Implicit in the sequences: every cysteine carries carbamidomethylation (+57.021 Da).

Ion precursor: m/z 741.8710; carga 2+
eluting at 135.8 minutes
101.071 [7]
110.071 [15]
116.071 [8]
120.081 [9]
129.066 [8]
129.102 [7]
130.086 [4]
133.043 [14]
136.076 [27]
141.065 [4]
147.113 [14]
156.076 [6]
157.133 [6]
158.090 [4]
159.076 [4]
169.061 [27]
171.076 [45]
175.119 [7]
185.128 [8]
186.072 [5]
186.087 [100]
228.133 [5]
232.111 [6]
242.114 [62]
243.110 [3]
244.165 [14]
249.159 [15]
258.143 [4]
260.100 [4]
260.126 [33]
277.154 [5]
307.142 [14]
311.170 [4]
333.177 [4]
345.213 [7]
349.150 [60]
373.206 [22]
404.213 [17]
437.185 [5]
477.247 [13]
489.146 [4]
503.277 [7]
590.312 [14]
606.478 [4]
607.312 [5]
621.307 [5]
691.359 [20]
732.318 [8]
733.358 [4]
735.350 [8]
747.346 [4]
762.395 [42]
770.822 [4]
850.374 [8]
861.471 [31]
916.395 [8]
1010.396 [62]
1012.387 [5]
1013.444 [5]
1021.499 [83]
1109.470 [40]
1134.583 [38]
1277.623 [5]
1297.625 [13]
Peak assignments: imm(Q) at 101.071, internal AG at 129.066, y(1)-18 at 129.102, y(1)-17 at 130.086, imm(C(cam)) at 133.043, imm(Y) at 136.076, y(1) at 147.113, a(2) at 158.090, b(2)-17 at 169.061, b(2) at 186.087, internal VAG at 228.133, internal YI-28 at 249.159, y(2)-18 at 258.143, internal YI at 277.154, y(3) at 333.177, b(3) at 349.150, y(4) at 404.213, internal YIC at 437.185, y(5) at 503.277, y(6) at 590.312, y(7) at 691.359, precursor-17^2 at 733.358, y(8) at 762.395, y(9) at 861.471, y(10) at 1021.499, y(11) at 1134.583, y(12) at 1297.625
Plausible peptides: {"GQYICVATSVAGEK": 0.99}
Formula: C63H103N17O22S
Calculated mass: 1481.7184 Da
Precursor error: +6.1 ppm
Intensity explained: 55%
Cleavages seen: 11 of 13
Protein: Hemicentin-1 (HMCN1, Q96RW7)
Residues: 1708-1721
Protein's organism: Homo sapiens
Measured neutral mass: 1481.727 Da
Residues whose order the peaks leave open: G1-Q2, G12-E13

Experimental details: Sample species: Homo sapiens. Conditions of this sample: fraction: 04. The protein sample was treated with trypsin for digestion. Spectra were acquired by HCD fragmentation.